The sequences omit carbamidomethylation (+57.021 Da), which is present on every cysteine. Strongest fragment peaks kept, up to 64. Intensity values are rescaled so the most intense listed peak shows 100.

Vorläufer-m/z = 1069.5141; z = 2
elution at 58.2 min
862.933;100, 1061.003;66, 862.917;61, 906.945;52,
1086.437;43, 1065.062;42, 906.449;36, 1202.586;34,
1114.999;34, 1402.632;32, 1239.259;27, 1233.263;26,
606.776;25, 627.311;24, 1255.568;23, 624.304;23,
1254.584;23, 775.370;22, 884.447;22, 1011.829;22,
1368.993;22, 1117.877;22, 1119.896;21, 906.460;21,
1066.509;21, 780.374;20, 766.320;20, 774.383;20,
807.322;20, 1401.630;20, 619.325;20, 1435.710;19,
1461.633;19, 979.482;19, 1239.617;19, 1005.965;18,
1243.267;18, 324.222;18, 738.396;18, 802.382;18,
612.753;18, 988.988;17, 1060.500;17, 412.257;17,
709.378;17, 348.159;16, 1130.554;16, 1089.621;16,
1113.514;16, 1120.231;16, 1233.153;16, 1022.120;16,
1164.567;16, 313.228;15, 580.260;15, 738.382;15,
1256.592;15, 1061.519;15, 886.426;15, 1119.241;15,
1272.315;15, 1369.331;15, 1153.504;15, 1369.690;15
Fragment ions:
y6+	774.383
y9+	1153.504
y10+	1254.584
y11+	1401.630
y14++	862.933
y15++	906.449
b5+	624.304
b7+	884.447
y16-NH3++	979.482
b12-H2O+	1461.633
parent-H2O++	1060.500
parent-NH3++	1061.003
int(YSP)	348.159
y15++ isotope	906.945
y11+ isotope	1402.632
Putative peptide: YYSPLLFTSEYDLDFHK
How sure: good, 90%
Mods: none
Calculated mass: 2137.0044 Da
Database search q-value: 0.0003
Organism: Candidatus Lokiarchaeum
Stretches of unproven order: P4-L5, S9-Y11, D12-K17

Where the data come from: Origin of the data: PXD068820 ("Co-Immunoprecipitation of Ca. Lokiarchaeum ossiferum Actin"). This sample is of Candidatus Lokiarchaeum ossiferum origin. Recorded for this sample: material: formaldehyde-crosslinked cell lysate; treatment: anti-Lokiactin antibody pull-down; extract: immunoprecipitation, on-bead digest. The sample was digested using trypsin. Mass spectrometer used: timsTOF HT.